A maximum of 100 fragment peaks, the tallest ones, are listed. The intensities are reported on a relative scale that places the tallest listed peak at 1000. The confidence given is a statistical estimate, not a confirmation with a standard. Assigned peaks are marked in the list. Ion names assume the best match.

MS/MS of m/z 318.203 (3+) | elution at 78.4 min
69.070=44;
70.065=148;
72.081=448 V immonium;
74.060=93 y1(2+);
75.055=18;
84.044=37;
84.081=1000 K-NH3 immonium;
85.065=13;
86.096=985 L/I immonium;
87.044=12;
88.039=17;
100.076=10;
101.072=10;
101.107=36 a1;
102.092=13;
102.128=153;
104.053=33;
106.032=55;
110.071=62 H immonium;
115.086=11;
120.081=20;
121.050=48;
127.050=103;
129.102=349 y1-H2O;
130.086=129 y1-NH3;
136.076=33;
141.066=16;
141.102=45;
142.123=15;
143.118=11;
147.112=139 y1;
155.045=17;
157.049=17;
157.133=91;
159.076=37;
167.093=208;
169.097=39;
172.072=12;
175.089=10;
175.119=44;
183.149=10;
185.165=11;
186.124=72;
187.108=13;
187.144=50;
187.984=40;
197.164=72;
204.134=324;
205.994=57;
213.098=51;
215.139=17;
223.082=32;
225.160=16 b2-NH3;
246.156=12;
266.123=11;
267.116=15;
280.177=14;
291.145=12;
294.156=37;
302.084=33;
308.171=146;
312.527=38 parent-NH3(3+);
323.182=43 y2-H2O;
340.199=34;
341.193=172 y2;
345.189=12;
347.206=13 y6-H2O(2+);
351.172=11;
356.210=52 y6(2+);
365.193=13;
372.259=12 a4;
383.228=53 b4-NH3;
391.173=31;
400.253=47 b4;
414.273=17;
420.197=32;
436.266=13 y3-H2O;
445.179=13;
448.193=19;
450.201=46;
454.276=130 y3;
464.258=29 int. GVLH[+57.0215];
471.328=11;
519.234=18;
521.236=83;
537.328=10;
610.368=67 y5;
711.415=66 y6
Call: KITGVLH[+57.0215]K
Estimated confidence: leaning, 75%
Alternative assignments: KITGVLHK[+57.0215] [doubtful, 15%]
From protein: Protein RecA (recA, P42445)
Protein positions: 178-185
Taxon: Helicobacter pylori

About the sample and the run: Experimental condition: organism: Helicobacter pylori. Digested with trypsin.